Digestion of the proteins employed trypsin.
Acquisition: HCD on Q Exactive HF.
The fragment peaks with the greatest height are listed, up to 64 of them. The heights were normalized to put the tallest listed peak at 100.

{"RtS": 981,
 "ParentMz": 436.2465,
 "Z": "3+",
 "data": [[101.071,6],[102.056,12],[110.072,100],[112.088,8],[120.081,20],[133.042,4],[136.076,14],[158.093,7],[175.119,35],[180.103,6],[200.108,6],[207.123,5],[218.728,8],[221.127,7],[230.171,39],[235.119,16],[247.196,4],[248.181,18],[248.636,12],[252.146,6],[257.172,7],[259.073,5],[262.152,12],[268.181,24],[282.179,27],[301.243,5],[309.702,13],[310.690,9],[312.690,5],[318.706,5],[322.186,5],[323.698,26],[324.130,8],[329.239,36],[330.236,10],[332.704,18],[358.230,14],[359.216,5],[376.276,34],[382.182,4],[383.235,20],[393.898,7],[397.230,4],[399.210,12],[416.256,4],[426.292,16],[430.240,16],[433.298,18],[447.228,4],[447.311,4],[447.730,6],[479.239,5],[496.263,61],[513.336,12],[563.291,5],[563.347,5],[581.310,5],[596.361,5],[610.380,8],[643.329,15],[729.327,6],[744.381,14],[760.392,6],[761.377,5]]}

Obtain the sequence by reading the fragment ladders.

Neutral precursor mass: 1305.718 Da, from m/z 436.2465 at charge 3+.

Here is the y series, read from the C-terminus and starting from water plus a proton (19.018):
y1 175.119: +156.101 = R
y2 262.152: +87.033 = S
y3 399.210: +137.058 = H
y4 496.263: +97.053 = P
y5 643.329: +147.066 = F
y6 744.381: +101.052 = T
Delta (MH+ - last y): 562.34 = an unresolved gap

b-ion series, N-terminus onward, starting at 1.007 (a proton):
b1 329.239: +328.232 = V with the terminal +229.16
b2 426.292: +97.053 = P
b3 563.347: +137.055 = H

We match the spectrum to [TMT6plex]-VPHTFPHSR, calculated mass 1305.714 Da.

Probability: 99%
Peak assignments: immonium H = 110.072 | immonium R-NH3 = 112.088 | immonium F = 120.081 | y_1-NH3+ = 158.093 | y_1+ = 175.119 | y_3++ = 200.108 | PH-CO internal = 207.123 | tag ion = 230.171 | PH internal = 235.119 | y_4++ = 248.636 | y_2+ = 262.152 | b_3++ = 282.179 | a_1+ = 301.243 | b_4-H2O++ = 323.698 | b_1+ = 329.239 | b_4++ = 332.704 | y_3-NH3+ = 382.182 | b_5-H2O++ = 397.230 | y_3+ = 399.210 | b_2+ = 426.292 | p-H2O+++ = 430.240 | y_4-NH3+ = 479.239 | y_4+ = 496.263 | b_3+ = 563.347 | y_5+ = 643.329 | y_6+ = 744.381